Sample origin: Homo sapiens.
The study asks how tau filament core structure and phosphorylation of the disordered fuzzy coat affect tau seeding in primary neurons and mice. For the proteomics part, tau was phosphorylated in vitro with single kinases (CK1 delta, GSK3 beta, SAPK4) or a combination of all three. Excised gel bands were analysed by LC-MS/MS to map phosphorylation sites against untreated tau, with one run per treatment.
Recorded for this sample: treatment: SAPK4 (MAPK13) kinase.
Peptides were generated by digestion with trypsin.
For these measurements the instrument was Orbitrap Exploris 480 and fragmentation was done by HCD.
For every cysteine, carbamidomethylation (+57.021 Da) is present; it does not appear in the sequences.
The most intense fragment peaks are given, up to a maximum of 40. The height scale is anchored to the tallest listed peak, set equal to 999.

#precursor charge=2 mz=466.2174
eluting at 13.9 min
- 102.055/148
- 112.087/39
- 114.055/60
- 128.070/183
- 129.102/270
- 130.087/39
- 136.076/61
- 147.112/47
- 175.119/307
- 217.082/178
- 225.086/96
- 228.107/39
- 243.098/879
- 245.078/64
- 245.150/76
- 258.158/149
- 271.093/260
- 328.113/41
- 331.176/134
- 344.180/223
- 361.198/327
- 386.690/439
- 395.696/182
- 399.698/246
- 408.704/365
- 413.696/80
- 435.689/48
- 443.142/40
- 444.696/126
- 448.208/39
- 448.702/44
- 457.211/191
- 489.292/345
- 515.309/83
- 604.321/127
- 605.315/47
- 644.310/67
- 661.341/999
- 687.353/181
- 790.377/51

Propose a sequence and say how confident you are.
[+26.0157]-DEGDKWR [probable]

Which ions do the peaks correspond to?
y1 (175.119), y2 (361.198), y3 (489.292), y4 (604.321), y5 (661.341), y5²⁺ (331.176), y6 (790.377), y6²⁺ (395.696), b2 (271.093), b3 (328.113), b4 (443.142), y5-NH3 (644.310), y6-H2O²⁺ (386.690), a1 (114.055), a2 (243.098), precursor-H2O²⁺ (457.211), immonium E (102.055), immonium R-NH3 (112.087)

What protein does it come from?
Glutathione S-transferase class-mu 26 kDa isozyme (P08515, Schistosoma japonicum), residues 36 to 42.

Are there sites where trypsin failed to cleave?
1, on the C-terminal side of K5.